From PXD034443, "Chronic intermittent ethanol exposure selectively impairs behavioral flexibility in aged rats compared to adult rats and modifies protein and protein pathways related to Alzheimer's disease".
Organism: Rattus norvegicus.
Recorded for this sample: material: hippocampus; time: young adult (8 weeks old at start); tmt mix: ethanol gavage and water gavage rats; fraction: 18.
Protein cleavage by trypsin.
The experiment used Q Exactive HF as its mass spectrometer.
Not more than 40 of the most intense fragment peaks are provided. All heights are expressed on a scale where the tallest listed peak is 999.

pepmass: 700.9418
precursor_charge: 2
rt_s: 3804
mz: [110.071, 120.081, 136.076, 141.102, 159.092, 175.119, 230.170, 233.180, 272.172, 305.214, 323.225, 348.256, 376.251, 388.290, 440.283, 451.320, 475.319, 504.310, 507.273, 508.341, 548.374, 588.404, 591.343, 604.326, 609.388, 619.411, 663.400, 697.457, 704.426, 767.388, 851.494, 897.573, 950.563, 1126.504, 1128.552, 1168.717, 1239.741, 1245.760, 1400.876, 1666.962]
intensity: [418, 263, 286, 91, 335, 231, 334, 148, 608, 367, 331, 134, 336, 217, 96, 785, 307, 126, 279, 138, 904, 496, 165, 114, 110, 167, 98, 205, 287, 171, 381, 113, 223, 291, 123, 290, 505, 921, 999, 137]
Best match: [TMTpro]-AQSLFVK[TMTpro]
ID confidence: 99%
Alternative assignments: none found
Molecular formula: C53[13C]14H111N11[15N]4O16
Calculated monoisotopic mass: 1399.8684 Da
Backbone bonds with an ion: 6 of 6
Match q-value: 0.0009
Protein's organism: Rattus norvegicus
Residues the ladder does not order: none
Marked peaks:
precursor 1400.88
y(1) 451.32
b(5) 851.49
tag ion 305.21
b(1) 376.25
b(4) 704.43
immonium F 120.08
b(6) 950.56
y(3) 697.46
b(3) 591.34
a(1) 348.26
b(2) 504.31
y(5) 897.57
y(5)-H2O^2+ 440.28